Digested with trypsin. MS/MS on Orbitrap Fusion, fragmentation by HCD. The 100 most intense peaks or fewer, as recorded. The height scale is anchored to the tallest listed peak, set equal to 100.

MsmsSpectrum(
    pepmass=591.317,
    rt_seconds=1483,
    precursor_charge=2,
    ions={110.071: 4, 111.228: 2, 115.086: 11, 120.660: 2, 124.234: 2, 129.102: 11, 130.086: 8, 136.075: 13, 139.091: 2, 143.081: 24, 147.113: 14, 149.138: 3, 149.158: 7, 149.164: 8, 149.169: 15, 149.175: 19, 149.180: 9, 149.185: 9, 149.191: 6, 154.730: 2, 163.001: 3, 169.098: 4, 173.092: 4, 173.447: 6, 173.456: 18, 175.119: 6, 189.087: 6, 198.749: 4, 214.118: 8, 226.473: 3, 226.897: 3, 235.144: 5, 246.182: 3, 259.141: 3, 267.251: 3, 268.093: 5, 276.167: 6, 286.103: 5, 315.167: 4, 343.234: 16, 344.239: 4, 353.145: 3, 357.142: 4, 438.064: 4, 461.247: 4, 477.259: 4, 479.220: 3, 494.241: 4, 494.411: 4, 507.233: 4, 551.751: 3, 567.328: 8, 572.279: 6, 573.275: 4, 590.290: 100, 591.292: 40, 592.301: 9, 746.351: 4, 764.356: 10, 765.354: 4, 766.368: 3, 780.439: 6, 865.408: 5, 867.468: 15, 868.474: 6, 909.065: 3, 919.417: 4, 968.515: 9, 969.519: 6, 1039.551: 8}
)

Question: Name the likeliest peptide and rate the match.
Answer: AAATSNVSHPVK (prob. 99%)

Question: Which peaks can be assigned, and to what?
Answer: 110.071 (immonium H), 115.086 (a2), 129.102 (y1-18), 130.086 (y1-17), 143.081 (b2), 147.113 (y1), 214.118 (b3), 246.182 (y2), 315.167 (b4), 343.234 (y3), 344.239 (y3 M+1), 567.328 (y5), 780.439 (y7), 867.468 (y8), 868.474 (y8 M+1), 968.515 (y9), 969.519 (y9 M+1), 1039.551 (y10)

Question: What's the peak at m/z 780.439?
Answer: m/z 780.439 represents y7, namely the last 7 residues (NVSHPVK), charge 1+.

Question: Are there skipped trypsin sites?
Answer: It has none.